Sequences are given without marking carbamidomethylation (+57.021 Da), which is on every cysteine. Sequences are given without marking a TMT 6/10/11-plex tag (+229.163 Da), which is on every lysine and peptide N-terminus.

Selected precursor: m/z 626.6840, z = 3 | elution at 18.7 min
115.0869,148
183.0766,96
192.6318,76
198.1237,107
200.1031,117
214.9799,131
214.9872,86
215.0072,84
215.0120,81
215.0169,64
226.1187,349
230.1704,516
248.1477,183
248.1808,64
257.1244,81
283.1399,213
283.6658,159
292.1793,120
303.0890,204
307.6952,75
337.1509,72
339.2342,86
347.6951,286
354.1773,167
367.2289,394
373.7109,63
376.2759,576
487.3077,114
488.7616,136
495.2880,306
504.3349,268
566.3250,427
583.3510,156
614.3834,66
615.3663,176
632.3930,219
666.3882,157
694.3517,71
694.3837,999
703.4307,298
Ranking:
1) HQAQPQGAQAQQK: 0.99
Mods: only the fixed ones | Calculated monoisotopic mass: 1877.0273 Da | Matched intensity: 80% | Backbone bonds with an ion: 9 of 12 | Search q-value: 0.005 | Peptide ends: one end was not made by the enzyme | Residues the ladder does not order: P5-G7, A8-Q9
Labelled peaks:
115.0869,148 <n/a>
183.0766,96 <n/a>
192.6318,76 <n/a>
198.1237,107 <QP-CO internal>
200.1031,117 <QA internal>
214.9799,131 <n/a>
214.9872,86 <n/a>
215.0072,84 <n/a>
215.0120,81 <n/a>
215.0169,64 <n/a>
226.1187,349 <QP internal>
230.1704,516 <whole tag>
248.1477,183 <b2++>
248.1808,64 <n/a>
257.1244,81 <QQ internal>
283.1399,213 <PQG internal>
283.6658,159 <b3++>
292.1793,120 <n/a>
303.0890,204 <n/a>
307.6952,75 <n/a>
337.1509,72 <n/a>
339.2342,86 <a1>
347.6951,286 <b4++>
354.1773,167 <QPQ internal>
367.2289,394 <b1>
373.7109,63 <n/a>
376.2759,576 <y1>
487.3077,114 <y2-NH3>
488.7616,136 <b7++>
495.2880,306 <b2>
504.3349,268 <y2>
566.3250,427 <b3>
583.3510,156 <n/a>
614.3834,66 <y3-H2O>
615.3663,176 <y3-NH3>
632.3930,219 <y3>
666.3882,157 <a4>
694.3517,71 <n/a>
694.3837,999 <b4>
703.4307,298 <y4>

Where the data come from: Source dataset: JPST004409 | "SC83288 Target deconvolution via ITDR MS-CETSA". Organism: Plasmodium falciparum. The sample: run type: fraction series; material: live cells; treatment: SC83288 dose series and vehicle (DMSO); thermal challenge temperature: 37 °C; TMT channels: 10-point SC83288 concentration range and DMSO; fraction: 8. Proteolysis was carried out with trypsin. Spectra were acquired by HCD fragmentation; the instrument was Q Exactive.